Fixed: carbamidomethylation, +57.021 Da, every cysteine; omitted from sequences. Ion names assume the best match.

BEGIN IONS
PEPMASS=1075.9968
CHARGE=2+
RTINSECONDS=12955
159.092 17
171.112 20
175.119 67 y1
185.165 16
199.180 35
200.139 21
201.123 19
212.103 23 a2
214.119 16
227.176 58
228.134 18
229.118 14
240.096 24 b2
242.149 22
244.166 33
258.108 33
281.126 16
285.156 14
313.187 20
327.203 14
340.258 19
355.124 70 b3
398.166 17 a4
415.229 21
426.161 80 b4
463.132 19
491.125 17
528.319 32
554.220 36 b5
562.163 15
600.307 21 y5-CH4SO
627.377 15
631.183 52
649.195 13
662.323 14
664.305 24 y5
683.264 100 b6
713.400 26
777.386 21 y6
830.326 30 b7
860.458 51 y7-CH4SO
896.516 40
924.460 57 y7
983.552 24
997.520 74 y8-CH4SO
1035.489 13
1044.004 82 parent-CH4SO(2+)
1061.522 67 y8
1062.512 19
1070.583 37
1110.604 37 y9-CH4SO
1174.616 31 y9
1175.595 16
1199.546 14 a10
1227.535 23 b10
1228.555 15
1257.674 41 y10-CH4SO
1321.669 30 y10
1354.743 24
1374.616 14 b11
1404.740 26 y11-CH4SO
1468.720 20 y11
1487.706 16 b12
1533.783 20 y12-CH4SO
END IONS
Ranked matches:
1. [Gln->pyro-Glu]-QQDAQEFFLHFINM[Oxidation]VER, probability 99%
Mods: cyclisation to pyroglutamate on the N-terminus and oxidation on M14 | Calculated monoisotopic mass: 2149.9891 Da | Precursor error: -4.7 ppm | Intensity explained: 58% | Bonds covered: 12 of 16 | Source protein: Ubiquitin carboxyl-terminal hydrolase (USP5, H0ZSU5)

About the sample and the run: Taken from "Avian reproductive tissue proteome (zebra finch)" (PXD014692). The origin of the sample is Taeniopygia guttata. Recorded for this sample: run type: fraction series; extract: RIPA buffer protein extract, SDS-PAGE in-gel tryptic digest. Enzymatic digestion was performed using trypsin. The peptide ions were fragmented by HCD; the mass spectrometer was Q Exactive.